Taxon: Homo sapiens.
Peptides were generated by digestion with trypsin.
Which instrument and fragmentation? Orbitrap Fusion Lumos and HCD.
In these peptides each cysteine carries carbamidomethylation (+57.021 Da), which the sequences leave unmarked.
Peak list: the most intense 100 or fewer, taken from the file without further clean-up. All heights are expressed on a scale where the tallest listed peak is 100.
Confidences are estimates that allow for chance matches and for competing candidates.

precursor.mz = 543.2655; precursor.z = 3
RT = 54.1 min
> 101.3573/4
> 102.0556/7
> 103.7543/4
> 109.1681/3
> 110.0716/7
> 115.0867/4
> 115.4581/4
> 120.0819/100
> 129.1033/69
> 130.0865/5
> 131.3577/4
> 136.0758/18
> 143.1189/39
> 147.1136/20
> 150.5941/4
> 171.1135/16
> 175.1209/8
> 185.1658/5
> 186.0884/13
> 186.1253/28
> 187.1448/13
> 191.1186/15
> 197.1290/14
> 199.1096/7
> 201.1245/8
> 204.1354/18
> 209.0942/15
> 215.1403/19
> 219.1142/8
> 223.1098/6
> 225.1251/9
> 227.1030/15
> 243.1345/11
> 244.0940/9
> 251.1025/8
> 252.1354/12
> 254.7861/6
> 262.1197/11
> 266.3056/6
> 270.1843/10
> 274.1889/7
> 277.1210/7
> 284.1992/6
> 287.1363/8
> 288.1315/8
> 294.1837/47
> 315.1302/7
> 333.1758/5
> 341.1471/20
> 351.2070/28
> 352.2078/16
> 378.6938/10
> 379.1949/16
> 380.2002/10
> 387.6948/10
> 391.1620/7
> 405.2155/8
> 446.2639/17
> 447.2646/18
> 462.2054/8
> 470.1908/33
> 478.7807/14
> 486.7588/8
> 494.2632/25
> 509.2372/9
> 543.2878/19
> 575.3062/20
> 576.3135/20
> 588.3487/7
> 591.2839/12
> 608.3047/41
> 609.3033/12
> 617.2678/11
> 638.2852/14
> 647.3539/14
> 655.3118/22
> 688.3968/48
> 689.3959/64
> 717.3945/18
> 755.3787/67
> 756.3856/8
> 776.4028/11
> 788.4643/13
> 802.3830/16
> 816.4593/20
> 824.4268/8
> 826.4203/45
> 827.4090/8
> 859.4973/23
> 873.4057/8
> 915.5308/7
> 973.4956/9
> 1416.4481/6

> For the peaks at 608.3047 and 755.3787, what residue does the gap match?
Spacing 147.0740 -> phenylalanine (F), residue mass 147.0684.

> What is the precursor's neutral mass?
With 1.00728 as the proton mass, (m/z − 1.00728) × 3 = 1626.775 Da.

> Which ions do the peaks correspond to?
[(147.1136, "y1 +K"), (294.1837, "y2 +F"), (494.2632, "y4 +AE"), (608.3047, "y5 +N"), (755.3787, "y6 +F"), (826.4203, "y7 +A"), (973.4956, "y8 +F"), (186.1253, "b2 +GK"), (655.3118, "b6"), (802.3830, "b7 +F"), (873.4057, "b8 +A"), (129.1033, "y1-H2O"), (130.0865, "y1-NH3"), (405.2155, "y3-H2O"), (591.2839, "y5-NH3"), (509.2372, "b5-NH3"), (638.2852, "b6-NH3"), (315.1302, "int(NAE)"), (341.1471, "int(PEN)"), (391.1620, "int(NEF)"), (462.2054, "int(NEFA)"), (470.1908, "int(PENE)"), (102.0556, "immonium E"), (120.0819, "immonium F"), (609.3033, "y5 isotope"), (756.3856, "y6 isotope")]

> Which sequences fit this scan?
GKPENEFAFNAEFK
Confidence: 99%

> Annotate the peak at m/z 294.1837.
At m/z 294.1837 the ion is y2, which denotes the last 2 residues (FK), charge 1+.